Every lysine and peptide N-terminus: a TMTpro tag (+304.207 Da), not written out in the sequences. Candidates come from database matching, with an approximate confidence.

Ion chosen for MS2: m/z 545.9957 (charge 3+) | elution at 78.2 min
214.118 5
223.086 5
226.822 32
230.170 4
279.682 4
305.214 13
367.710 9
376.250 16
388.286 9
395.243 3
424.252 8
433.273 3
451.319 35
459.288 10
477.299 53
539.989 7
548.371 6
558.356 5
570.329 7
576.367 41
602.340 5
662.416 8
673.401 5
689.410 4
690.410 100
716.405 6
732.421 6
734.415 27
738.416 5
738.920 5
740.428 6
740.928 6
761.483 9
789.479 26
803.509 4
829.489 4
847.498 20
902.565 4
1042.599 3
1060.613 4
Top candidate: ATVNVLN[Ammonia-loss]WK
Confidence: favoured, 75%
Could also be: none
Observed mass: 1634.965 Da
Annotated peaks: 214.12 is internal VN, 305.21 is tag ion, 367.71 is y3^2+, 376.25 is b1, 424.25 is y4^2+, 451.32 is y1, 459.29 is b2-H2O, 477.30 is b2, 539.99 is precursor-H2O^3+, 548.37 is a3, 558.36 is b3-H2O, 576.37 is b3, 662.42 is a4, 690.41 is b4, 716.41 is y3-H2O, 734.42 is y3, 761.48 is a5, 789.48 is b5, 829.49 is y4-H2O, 847.50 is y4, 902.57 is b6, 1060.61 is y6

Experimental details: Digestion was done with trypsin. These spectra were measured on Orbitrap Fusion Lumos.